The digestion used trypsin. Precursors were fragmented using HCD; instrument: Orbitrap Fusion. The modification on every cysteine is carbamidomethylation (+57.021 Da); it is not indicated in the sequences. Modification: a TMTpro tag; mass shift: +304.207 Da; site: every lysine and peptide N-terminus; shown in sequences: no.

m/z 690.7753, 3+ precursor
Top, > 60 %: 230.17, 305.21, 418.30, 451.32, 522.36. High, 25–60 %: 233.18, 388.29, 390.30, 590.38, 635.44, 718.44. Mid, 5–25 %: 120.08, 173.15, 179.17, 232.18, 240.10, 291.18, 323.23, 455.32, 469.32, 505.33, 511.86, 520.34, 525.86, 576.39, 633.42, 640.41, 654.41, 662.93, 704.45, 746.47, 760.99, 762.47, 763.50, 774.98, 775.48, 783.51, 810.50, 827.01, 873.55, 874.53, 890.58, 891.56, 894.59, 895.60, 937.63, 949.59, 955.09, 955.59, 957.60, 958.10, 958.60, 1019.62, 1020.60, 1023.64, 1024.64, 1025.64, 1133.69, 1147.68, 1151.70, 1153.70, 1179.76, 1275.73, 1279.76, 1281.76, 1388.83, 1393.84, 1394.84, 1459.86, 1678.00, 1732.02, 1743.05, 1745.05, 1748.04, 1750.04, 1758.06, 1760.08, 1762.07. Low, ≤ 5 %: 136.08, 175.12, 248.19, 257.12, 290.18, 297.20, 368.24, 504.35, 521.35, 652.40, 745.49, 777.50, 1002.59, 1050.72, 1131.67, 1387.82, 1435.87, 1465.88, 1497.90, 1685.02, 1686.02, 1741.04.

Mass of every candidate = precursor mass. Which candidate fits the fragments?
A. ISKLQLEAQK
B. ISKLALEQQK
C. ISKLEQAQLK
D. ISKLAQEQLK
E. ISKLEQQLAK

Chosen: E (ISKLEQQLAK).

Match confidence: very high, 99%
Assignments:
451.32  y1
522.36  y2
635.44  y3
763.50  y4
891.56  y5
1020.60  y6
1133.69  y7
827.01  y9++
418.30  b1
505.33  b2
937.63  b3
469.32  b3++
1050.72  b4
525.86  b4++
1179.76  b5
590.38  b5++
654.41  b6++
1435.87  b7
718.44  b7++
774.98  b8++
810.50  b9++
504.35  y2-H2O
745.49  y4-H2O
746.47  y4-NH3
874.53  y5-NH3
1002.59  y6-H2O
390.30  a1
257.12  int. QQ
520.34  int. SK
633.42  int. SKL
762.47  int. SKLE
305.21  whole tag
775.48  b8++ 13C